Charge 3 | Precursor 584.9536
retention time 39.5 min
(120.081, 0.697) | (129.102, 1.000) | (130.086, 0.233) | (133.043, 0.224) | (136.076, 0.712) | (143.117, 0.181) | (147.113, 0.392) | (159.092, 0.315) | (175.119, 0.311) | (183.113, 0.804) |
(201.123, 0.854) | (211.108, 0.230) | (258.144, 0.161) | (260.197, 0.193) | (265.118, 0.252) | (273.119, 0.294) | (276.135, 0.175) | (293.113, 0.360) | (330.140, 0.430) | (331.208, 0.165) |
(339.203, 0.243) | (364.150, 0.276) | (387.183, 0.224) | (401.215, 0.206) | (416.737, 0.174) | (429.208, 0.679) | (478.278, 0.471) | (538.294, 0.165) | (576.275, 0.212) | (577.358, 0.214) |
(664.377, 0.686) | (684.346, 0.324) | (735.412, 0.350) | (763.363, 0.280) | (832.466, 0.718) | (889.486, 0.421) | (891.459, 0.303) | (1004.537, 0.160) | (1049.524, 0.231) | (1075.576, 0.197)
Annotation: 175.119 y1, 331.208 y3, 478.278 y4, 664.377 y6, 735.412 y7, 832.466 y8, 416.737 y8++, 889.486 y9, 1049.524 y10, 273.119 b2, 330.140 b3, 429.208 b4, 576.275 b5, 401.215 a4, 258.144 internal-ASV, 276.135 internal-FQ, 120.081 Imm-F, 133.043 Imm-C(cam)
Sequences that fit: {"(cam)-SQGVFQC(cam)GPASVFGVR": "75%"}

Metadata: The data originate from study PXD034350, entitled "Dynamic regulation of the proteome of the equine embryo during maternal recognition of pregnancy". The origin of the sample is Equus caballus. The study examines how the proteome and transcriptome of the equine embryo change during maternal recognition of pregnancy. Embryos were collected by uterine flushing from mares on days 10 to 13 after ovulation, and proteins were compared mainly between small (≤5 mm) and large (≥7 mm) embryos. Sample conditions: material: embryo (conceptus). The proteins underwent trypsin digestion. Which instrument and fragmentation? Q Exactive HF and HCD.